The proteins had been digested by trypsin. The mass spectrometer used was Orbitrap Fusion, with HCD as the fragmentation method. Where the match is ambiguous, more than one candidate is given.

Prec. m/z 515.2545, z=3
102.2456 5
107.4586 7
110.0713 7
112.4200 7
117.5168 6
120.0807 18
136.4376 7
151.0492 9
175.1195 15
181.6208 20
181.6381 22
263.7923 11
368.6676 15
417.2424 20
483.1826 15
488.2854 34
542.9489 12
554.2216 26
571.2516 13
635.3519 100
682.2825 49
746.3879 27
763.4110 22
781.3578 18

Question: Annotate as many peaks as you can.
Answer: 175.1195 is y1 +R, 417.2424 is y3 +LE, 488.2854 is y4 +A, 635.3519 is y5 +F, 763.4110 is y6 +Q, 483.1826 is b4, 554.2216 is b5 +A, 682.2825 is b6 +Q, 781.3578 is b7 +V, 746.3879 is y6-NH3, 110.0713 is H immonium, 120.0807 is F immonium

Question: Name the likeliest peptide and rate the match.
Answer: DTHEAQVQFALER, probability 0.99

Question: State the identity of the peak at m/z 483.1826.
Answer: m/z 483.1826 is due to b4, that is, the first 4 residues (DTHE), charge 1+.

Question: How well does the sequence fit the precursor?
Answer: The mass error is -0.6 ppm, as the calculated m/z is 515.2548.